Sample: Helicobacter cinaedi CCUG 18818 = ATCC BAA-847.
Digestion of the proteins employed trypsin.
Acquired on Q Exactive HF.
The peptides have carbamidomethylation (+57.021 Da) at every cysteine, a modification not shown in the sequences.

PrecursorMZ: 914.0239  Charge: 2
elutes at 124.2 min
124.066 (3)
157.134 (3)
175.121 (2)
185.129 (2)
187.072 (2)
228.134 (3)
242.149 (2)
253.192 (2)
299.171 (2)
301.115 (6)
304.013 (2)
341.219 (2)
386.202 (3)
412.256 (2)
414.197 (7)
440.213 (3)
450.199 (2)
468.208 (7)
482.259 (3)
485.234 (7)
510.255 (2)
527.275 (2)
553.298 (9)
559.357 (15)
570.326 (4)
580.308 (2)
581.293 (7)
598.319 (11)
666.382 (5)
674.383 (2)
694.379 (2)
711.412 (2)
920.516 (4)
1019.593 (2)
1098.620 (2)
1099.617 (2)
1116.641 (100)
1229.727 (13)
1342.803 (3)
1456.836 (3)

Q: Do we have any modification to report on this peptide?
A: Modifications to report: none.

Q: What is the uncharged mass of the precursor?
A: 1826.033 Da, i.e. (m/z − 1.00728) × 2.

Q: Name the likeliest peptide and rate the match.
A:
  AIGENLIPVFVDTGLLR [confident, 99%]

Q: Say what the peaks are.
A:
- a2, 157.134
- y1, 175.121
- b2, 185.129
- internal-GE, 187.072
- internal-NL, 228.134
- b3, 242.149
- internal-GEN, 301.115
- internal-NLI, 341.219
- internal-IGEN, 414.197
- b5-NH3, 468.208
- b5, 485.234
- y5, 559.357
- a6, 570.326
- b6-H2O, 580.308
- b6-NH3, 581.293
- b6, 598.319
- y6, 674.383
- b7-NH3, 694.379
- b7, 711.412
- y8, 920.516
- y9, 1019.593
- y10-H2O, 1098.620
- y10-NH3, 1099.617
- y10, 1116.641
- y11, 1229.727
- y12, 1342.803
- y13, 1456.836